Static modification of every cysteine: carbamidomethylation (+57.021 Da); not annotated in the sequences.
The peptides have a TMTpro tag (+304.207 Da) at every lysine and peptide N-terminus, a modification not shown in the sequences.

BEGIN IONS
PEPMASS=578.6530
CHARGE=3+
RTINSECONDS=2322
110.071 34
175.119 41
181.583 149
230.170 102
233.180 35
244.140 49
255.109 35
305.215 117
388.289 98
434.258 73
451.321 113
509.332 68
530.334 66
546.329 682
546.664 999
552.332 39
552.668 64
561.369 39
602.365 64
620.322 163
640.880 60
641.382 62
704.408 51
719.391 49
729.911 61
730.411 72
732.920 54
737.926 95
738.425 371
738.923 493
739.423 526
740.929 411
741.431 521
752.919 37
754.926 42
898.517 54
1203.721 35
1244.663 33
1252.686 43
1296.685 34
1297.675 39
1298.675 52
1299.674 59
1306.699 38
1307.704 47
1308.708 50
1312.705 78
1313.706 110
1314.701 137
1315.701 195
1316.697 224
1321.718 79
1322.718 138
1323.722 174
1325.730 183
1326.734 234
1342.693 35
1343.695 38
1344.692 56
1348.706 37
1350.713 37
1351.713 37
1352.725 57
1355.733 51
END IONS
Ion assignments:
620.322,b3
305.215,tag ion
434.258,b1
244.140,y2-H3PO4
719.391,b4
175.119,y1
Likeliest peptide: EGEVQKIS(ph)R
Probability: 0.90
Other contenders: none in contention
PTMs: phosphorylation on S8
Formula: C59[13C]14H127N16[15N]4O25P
Theoretical neutral mass: 1732.9370 Da
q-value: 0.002
From protein: Telomere repeat-binding zinc finger protein (PF3D7_1209300, Q7KQK4)
Residues: 1219-1227
Protein's organism: Plasmodium falciparum
Measured neutral mass: 1732.937 Da

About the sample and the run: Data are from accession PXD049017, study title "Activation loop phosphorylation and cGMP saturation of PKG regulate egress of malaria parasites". The sample under study is from Plasmodium falciparum 3D7. Sample details: strain: 3D7; material: schizonts; treatment: compound 2 for 2 h then washout for 15 min; extract: phosphopeptides (SMOAC TiO2 and Fe-NTA), high pH reversed-phase fraction; tmt mix: PKG-GFP control, pkg T695A and pkg T695E lines (rapamycin treated), 3 biological x 2 technical replicates; fraction: 4. Digested with trypsin. Instrument: Orbitrap Eclipse; fragmentation: HCD.